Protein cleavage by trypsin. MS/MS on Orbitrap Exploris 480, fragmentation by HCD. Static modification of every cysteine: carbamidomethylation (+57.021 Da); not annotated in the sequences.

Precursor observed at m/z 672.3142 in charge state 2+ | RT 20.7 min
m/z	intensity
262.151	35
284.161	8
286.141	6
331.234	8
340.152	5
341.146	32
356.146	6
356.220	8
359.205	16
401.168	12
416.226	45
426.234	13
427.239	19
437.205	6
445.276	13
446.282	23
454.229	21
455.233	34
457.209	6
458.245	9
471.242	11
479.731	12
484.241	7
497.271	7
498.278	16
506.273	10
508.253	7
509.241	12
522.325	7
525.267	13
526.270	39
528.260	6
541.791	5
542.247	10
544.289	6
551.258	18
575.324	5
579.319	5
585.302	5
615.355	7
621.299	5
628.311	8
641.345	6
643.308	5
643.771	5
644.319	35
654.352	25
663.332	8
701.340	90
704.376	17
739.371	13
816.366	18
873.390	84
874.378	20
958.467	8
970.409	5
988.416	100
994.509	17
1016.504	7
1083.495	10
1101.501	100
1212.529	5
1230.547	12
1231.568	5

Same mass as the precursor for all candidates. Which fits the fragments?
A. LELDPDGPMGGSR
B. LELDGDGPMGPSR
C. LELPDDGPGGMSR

B, LELDGDGPMGPSR.

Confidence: high
Assignments: 1101.501 y11, 988.416 y10, 701.340 y7, 873.390 y9, 416.226 y4, 262.151 y2, 644.319 y6, 816.366 y8, 551.258 y11++, 359.205 y3, 401.168 int(LDGD), 1230.547 y12, 471.242 b4, 542.247 y11-H2O++, 1083.495 y11-H2O, 356.220 b3, 528.260 b5, 286.141 int(LDG), 970.409 y10-H2O, 1212.529 y12-H2O